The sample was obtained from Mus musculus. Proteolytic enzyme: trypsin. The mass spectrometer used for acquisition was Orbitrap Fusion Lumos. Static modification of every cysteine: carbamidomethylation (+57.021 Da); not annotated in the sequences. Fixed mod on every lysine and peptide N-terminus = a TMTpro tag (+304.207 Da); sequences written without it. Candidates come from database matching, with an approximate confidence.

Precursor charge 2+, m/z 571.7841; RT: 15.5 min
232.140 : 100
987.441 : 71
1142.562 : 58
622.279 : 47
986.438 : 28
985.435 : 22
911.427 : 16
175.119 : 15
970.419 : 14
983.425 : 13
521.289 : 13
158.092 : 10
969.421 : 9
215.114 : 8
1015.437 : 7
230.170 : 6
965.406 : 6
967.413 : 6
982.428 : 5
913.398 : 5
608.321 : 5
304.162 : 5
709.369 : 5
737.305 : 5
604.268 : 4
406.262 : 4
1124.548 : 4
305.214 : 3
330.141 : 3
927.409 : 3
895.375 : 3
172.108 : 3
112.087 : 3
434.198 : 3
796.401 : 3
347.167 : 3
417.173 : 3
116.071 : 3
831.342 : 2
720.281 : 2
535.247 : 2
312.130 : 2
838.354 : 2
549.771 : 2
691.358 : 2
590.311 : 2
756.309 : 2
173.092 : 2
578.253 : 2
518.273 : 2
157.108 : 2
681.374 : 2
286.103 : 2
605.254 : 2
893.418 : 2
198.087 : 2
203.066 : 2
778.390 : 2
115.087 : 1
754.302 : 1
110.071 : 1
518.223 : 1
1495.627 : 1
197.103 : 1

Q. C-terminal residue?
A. Arginine (R).

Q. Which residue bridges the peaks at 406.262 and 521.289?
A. Here the gap is 115.027, a match for aspartate (D) with its residue mass of 115.027.

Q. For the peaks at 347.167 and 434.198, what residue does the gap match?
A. The observed gap, 87.031, agrees with the residue mass of serine (S), 87.032.

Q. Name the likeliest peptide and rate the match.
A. TDSTSDGR, 0.99

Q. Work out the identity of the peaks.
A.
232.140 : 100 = y2
987.441 : 71 = ?
1142.562 : 58 = precursor
622.279 : 47 = y6
986.438 : 28 = ?
985.435 : 22 = ?
911.427 : 16 = b6
175.119 : 15 = y1
970.419 : 14 = ?
983.425 : 13 = ?
521.289 : 13 = b2
158.092 : 10 = y1-NH3
969.421 : 9 = ?
215.114 : 8 = y2-NH3
1015.437 : 7 = ?
230.170 : 6 = ?
965.406 : 6 = ?
967.413 : 6 = ?
982.428 : 5 = ?
913.398 : 5 = ?
608.321 : 5 = b3
304.162 : 5 = ?
709.369 : 5 = b4
737.305 : 5 = y7
604.268 : 4 = y6-H2O
406.262 : 4 = b1
1124.548 : 4 = ?
305.214 : 3 = intact tag
330.141 : 3 = y3-NH3
927.409 : 3 = ?
895.375 : 3 = ?
172.108 : 3 = ?
112.087 : 3 = imm. R-NH3
434.198 : 3 = y4
796.401 : 3 = b5
347.167 : 3 = y3
417.173 : 3 = y4-NH3
116.071 : 3 = ?
831.342 : 2 = ?
720.281 : 2 = y7-NH3
535.247 : 2 = y5
312.130 : 2 = ?
838.354 : 2 = ?
549.771 : 2 = ?
691.358 : 2 = b4-H2O
590.311 : 2 = b3-H2O
756.309 : 2 = ?
173.092 : 2 = ?
578.253 : 2 = ?
518.273 : 2 = ?
157.108 : 2 = y1-H2O
681.374 : 2 = a4
286.103 : 2 = ?
605.254 : 2 = y6-NH3
893.418 : 2 = b6-H2O
198.087 : 2 = ?
203.066 : 2 = internal-DS
778.390 : 2 = b5-H2O
115.087 : 1 = ?
754.302 : 1 = ?
110.071 : 1 = ?
518.223 : 1 = y5-NH3
1495.627 : 1 = ?
197.103 : 1 = ?

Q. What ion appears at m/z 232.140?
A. The peak at m/z 232.140 is the ion y2, which here means the last 2 residues (GR), charge 1+.

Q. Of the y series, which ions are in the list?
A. y1, y2, y3, y4, y5, y6 and y7.

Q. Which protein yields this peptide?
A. Cytoplasmic dynein 1 heavy chain 1 (Dync1h1, Q9JHU4), residues 4364 to 4371.